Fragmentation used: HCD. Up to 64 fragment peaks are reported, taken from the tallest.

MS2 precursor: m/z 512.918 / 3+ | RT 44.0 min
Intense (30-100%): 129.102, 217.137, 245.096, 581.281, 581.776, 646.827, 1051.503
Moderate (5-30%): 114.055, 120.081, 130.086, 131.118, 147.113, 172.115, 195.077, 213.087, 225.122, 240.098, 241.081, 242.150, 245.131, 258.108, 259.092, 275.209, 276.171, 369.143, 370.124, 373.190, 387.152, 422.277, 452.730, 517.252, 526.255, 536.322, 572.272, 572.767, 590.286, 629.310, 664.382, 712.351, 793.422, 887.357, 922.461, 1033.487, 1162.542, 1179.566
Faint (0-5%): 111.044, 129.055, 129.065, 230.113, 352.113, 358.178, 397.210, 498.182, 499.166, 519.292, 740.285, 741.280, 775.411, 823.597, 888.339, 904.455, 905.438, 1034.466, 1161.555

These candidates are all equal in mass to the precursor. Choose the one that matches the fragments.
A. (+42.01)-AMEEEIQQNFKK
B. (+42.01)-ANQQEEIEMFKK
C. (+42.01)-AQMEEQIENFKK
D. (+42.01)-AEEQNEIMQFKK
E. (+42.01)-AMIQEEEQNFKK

Option E. Ion types: b and y; matched: 9 for A, 5 for B, 6 for C, 5 for D and 17 for E.

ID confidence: 99%
Fragment assignments: {"b(1)": 114.055, "imm. F": 120.081, "y(1)-H2O": 129.102, "y(1)-NH3": 130.086, "y(1)": 147.113, "internal-MI-CO": 217.137, "internal-QE-CO": 230.113, "internal-QE-H2O": 240.098, "internal-EE-H2O": 241.081, "internal-IQ": 242.150, "b(2)": 245.096, "internal-MI": 245.131, "internal-QE": 258.108, "internal-EE": 259.092, "y(2)": 275.209, "internal-FK": 276.171, "b(3)": 358.178, "internal-QEE-H2O": 369.143, "internal-MIQ": 373.190, "internal-QEE": 387.152, "y(6)^2": 397.210, "y(3)": 422.277, "y(7)-H2O^2": 452.730, "y(8)-H2O^2": 517.252, "y(4)-NH3": 519.292, "y(8)^2": 526.255, "y(4)": 536.322, "y(9)-H2O^2": 581.281, "y(9)-NH3^2": 581.776, "y(9)^2": 590.286, "y(10)^2": 646.827, "y(5)": 664.382, "y(11)^2": 712.351, "y(6)-H2O": 775.411, "y(6)": 793.422, "y(7)-H2O": 904.455, "y(7)-NH3": 905.438, "y(7)": 922.461, "y(8)-H2O": 1033.487, "y(8)-NH3": 1034.466, "y(8)": 1051.503, "y(9)-H2O": 1161.555, "y(9)-NH3": 1162.542, "y(9)": 1179.566}